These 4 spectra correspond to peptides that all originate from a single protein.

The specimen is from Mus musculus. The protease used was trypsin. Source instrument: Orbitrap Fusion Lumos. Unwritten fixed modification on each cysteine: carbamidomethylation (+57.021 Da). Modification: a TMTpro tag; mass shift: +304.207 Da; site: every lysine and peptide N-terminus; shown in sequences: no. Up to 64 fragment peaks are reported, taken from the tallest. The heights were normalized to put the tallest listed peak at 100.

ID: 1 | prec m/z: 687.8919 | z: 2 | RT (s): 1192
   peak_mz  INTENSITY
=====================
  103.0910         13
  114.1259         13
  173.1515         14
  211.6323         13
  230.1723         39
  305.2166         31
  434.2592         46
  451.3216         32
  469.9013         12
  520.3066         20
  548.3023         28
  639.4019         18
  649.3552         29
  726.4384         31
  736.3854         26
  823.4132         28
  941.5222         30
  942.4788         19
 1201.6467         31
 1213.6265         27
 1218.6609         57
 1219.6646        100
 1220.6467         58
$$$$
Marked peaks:
  305.2166 intact tag
  434.2592 b1
  451.3216 y1
  520.3066 a2
  548.3023 b2
  639.4019 y3
  649.3552 b3
  726.4384 y4
  736.3854 b4
  823.4132 b5
  941.5222 y6
Candidate: ENTSSTK (secure)

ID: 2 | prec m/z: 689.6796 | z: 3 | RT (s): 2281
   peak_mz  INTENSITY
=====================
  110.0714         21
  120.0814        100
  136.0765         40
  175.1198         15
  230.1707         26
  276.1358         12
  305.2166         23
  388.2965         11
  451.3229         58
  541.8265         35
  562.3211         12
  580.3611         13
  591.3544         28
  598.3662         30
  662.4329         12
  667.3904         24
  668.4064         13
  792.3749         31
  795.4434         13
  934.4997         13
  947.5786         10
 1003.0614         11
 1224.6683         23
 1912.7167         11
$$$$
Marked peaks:
  120.0814 imm(F)
  276.1358 int FQ
  305.2166 intact tag
  451.3229 y1
  562.3211 b3
  580.3611 y2
  667.3904 y3
  792.3749 b5
  795.4434 y4
Candidate: EGADDFGEFQSEK (secure)

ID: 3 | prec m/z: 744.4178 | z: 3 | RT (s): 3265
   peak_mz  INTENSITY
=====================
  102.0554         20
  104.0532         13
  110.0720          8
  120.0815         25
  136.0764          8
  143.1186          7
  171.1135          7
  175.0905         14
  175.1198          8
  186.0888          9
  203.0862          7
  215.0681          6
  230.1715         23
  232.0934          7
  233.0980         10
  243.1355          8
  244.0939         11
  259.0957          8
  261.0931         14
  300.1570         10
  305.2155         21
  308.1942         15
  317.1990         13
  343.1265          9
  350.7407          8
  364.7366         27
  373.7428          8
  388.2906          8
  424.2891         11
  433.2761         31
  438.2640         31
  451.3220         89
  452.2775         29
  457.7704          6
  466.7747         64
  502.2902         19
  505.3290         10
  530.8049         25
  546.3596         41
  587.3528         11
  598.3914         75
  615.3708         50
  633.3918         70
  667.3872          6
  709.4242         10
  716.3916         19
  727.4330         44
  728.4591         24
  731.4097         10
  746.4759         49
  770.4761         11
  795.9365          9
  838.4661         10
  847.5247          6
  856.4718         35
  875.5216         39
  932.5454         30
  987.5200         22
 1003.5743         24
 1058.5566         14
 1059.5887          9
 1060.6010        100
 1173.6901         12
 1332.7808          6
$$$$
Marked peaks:
  102.0554 imm(E)
  104.0532 imm(M)
  120.0815 imm(F)
  143.1186 int GL-CO
  171.1135 int GL
  175.0905 int AM-CO
  186.0888 int GAG
  203.0862 int AM
  233.0980 int ME-CO
  243.1355 int LE
  259.0957 int EE
  261.0931 int ME
  300.1570 int LEG
  305.2155 intact tag
  433.2761 b1
  451.3220 y1
  546.3596 b2
  598.3914 y2
  633.3918 b3
  709.4242 y3-H2O
  727.4330 y3
  728.4591 b4-H2O
  746.4759 b4
  838.4661 y4-H2O
  847.5247 a5
  856.4718 y4
  875.5216 b5
  932.5454 b6
  987.5200 y5
  1003.5743 b7
  1058.5566 y6
  1060.6010 b8
  1173.6901 b9
Candidate: QLSLEGAGLAMEEFK (secure)

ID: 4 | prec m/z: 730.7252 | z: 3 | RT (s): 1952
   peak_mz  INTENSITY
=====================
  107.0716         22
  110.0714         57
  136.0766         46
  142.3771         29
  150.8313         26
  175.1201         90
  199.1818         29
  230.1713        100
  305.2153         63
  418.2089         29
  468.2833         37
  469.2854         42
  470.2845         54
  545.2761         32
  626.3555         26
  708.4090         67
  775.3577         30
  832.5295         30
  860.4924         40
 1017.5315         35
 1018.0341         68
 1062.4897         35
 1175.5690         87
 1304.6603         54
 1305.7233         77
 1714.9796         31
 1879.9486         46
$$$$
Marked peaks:
  136.0766 imm(Y)
  175.1201 y1
  305.2153 intact tag
  418.2089 y3
  468.2833 b1
  708.4090 b7²⁺
  775.3577 y6
  1062.4897 y9
  1175.5690 y10
Candidate: YKDLTGEVEENER (secure)

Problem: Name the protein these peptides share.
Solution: Synergin gamma (Synrg, Q5SV85).

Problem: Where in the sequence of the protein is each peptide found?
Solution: QLSLEGAGLAMEEFK (742-756), ENTSSTK (757-763), EGADDFGEFQSEK (1011-1023), YKDLTGEVEENER (1106-1118).

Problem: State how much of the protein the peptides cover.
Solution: In residues: 48 of 1306, or 4%.